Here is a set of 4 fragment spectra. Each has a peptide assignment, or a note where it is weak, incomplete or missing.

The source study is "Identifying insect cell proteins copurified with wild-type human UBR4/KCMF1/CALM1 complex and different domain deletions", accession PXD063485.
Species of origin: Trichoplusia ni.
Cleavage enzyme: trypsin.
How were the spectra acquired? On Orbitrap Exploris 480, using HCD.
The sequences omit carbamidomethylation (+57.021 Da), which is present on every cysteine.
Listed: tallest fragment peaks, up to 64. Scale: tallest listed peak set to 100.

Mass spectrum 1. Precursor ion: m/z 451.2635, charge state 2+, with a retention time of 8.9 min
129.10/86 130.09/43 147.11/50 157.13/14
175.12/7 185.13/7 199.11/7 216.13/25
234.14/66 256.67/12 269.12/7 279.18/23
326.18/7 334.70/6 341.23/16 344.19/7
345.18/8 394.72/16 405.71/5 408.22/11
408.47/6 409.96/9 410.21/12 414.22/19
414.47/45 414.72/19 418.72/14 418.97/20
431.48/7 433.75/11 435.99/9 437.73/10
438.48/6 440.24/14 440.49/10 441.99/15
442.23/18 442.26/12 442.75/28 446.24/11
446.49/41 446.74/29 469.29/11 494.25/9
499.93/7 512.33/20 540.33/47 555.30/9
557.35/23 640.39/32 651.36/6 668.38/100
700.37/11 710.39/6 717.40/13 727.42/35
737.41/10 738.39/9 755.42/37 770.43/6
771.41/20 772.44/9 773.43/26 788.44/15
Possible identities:
1. LARQAQSK (near certain)
Modified residues: none
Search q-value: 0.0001
From protein: ATP-binding cassette sub-family F member 2 (LOC113499837, A0A7E5W7J7)
Protein positions: 351-358
Ions assigned: 668.38 (b6) | 129.10 (y1-H2O) | 234.14 (y2) | 147.11 (y1) | 540.33 (b5) | 130.09 (y1-NH3) | 755.42 (b7) | 727.42 (a7) | 640.39 (a6) | 442.75 (precursor-NH3^2) | 216.13 (y2-H2O) | 771.41 (y7-NH3) | 512.33 (a5) | 341.23 (b3) | 394.72 (y7^2) | 788.44 (y7) | 157.13 (a2) | 717.40 (y6) | 442.26 (precursor-H2O^2) | 700.37 (y6-NH3) | 469.29 (b4) | 737.41 (b7-H2O) | 738.39 (b7-NH3) | 345.18 (y3-NH3) | 326.18 (b6-NH3^2) | 185.13 (b2) | 344.19 (y3-H2O) | 334.70 (b6^2) | 770.43 (y7-H2O) | 651.36 (b6-NH3)

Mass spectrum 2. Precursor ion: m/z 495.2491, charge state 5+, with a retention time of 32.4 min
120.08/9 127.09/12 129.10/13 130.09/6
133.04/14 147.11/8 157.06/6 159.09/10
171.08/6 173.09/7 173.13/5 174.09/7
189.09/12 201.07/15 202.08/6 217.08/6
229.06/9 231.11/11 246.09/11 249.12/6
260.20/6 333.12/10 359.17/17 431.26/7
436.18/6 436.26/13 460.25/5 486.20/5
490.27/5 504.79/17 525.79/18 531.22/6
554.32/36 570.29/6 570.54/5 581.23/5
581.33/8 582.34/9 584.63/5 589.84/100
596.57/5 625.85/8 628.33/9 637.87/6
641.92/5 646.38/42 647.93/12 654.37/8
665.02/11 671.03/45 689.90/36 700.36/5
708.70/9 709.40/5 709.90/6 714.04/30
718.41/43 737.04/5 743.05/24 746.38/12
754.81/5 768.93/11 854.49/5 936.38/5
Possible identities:
1. MNSEARSCTGSLAVHPRSRDIK (near certain)
Modified residues: only the fixed ones
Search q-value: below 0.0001
From protein: ATP-binding cassette sub-family F member 2 (LOC113499837, A0A7E5W7J7)
Protein positions: 63-84
Ions assigned: 589.84 (y10^2) | 671.03 (y18^3) | 718.41 (y13^2) | 646.38 (y11^2) | 554.32 (y9^2) | 689.90 (y12^2) | 714.04 (y19^3) | 743.05 (y20^3) | 504.79 (y8^2) | 133.04 (imm. C(cam)) | 436.26 (y7^2) | 129.10 (y1-H2O) | 189.09 (int(SE-CO)) | 768.93 (y14^2) | 246.09 (b2) | 333.12 (b3) | 229.06 (b2-NH3) | 581.33 (y10-NH3^2) | 147.11 (y1) | 174.09 (int(NS-CO)) | 431.26 (y11^3) | 217.08 (int(SE)) | 260.20 (y2) | 709.90 (y13-NH3^2) | 130.09 (y1-NH3) | 637.87 (y11-NH3^2) | 202.08 (int(NS)) | 854.49 (y7-NH3) | 709.40 (y13-H2O^2)

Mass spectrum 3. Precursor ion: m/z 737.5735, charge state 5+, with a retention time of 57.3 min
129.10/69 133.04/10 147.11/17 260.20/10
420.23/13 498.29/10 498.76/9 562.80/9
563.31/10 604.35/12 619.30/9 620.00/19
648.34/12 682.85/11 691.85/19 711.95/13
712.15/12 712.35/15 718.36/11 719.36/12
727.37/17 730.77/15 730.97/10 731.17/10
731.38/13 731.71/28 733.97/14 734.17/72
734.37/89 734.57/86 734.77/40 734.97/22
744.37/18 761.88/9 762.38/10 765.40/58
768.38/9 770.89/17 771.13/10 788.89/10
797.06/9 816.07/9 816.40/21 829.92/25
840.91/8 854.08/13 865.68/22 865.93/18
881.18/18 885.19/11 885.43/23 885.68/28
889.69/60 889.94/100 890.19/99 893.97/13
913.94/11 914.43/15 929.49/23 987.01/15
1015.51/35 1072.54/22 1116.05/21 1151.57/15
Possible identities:
1. KPVARVTNEENGSASNGDAKEPRELTAEEALCLK (near certain)
Modified residues: only the fixed ones
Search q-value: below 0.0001
From protein: ATP-binding cassette sub-family F member 2 (LOC113499837, A0A7E5W7J7)
Protein positions: 23-56
Ions assigned: 734.37 (precursor-NH3^5 13C) | 734.57 (precursor-NH3^5 13C2) | 734.17 (precursor-NH3^5) | 129.10 (y1-H2O) | 765.40 (y13^2) | 734.77 (precursor-NH3^5 13C3) | 1015.51 (y18^2) | 829.92 (y14^2) | 929.49 (y16^2) | 1072.54 (y19^2) | 1116.05 (y20^2) | 816.40 (y23^3 13C) | 620.00 (y16^3) | 691.85 (b13^2) | 744.37 (y20^3) | 727.37 (b14^2) | 147.11 (y1) | 770.89 (b15^2) | 914.43 (b18^2 13C) | 712.35 (y33^5 13C2) | 987.01 (y17^2) | 1151.57 (y21^2) | 733.97 (precursor-H2O^5) | 420.23 (y3) | 893.97 (y15^2) | 711.95 (y33^5) | 854.08 (y24^3) | 604.35 (y5) | 648.34 (b12^2) | 712.15 (y33^5 13C) | 682.85 (b13-H2O^2) | 913.94 (b18^2) | 718.36 (b14-H2O^2) | 260.20 (y2) | 133.04 (imm. C(cam)) | 762.38 (b15-NH3^2) | 498.29 (b9^2) | 563.31 (b10^2 13C) | 761.88 (b15-H2O^2) | 562.80 (b10^2) | 816.07 (y23^3) | 797.06 (y22^3)

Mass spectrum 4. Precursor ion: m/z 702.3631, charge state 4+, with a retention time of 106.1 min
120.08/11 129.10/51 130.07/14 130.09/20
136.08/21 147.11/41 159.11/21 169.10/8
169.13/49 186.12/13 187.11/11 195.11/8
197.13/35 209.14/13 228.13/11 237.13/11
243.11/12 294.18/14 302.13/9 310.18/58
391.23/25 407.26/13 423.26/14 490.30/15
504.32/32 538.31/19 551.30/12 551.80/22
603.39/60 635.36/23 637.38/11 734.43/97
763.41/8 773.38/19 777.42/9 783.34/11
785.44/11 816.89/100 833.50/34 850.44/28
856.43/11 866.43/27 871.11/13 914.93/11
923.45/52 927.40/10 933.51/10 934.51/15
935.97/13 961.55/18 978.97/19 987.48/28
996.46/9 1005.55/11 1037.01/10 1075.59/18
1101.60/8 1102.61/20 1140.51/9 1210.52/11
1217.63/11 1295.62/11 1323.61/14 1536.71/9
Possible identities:
1. VPPPVIMVQNVSFRYNDSGPWIYK (likely)
2. PVPPVIMVQNVSFRYNDSGPWIYK (long shot)
Ions assigned, assuming the first: 816.89 (y13^2) | 734.43 (b7) | 603.39 (b6) | 310.18 (y2) | 923.45 (y15^2) | 129.10 (y1-H2O) | 169.13 (a2) | 147.11 (y1) | 197.13 (b2) | 833.50 (b8) | 504.32 (int(PPPVI)) | 987.48 (y16^2) | 850.44 (y7) | 866.43 (y14^2) | 391.23 (b4) | 635.36 (int(PPPVIM)) | 136.08 (imm. Y) | 159.11 (int(VS-CO)) | 130.09 (y1-NH3) | 773.38 (y12^2) | 978.97 (y16-NH3^2) | 538.31 (int(PPVIM)) | 961.55 (b9) | 1075.59 (b10) | 490.30 (b5) | 423.26 (y3) | 294.18 (b3) | 407.26 (int(PPVI)) | 243.11 (int(QN)) | 120.08 (imm. F) | 637.38 (int(PPVIMV)) | 914.93 (y15-NH3^2) | 187.11 (int(VS)) | 228.13 (int(VQ)) | 1037.01 (y17^2) | 169.10 (int(VS-H2O)) | 195.11 (int(PP)) | 763.41 (y6)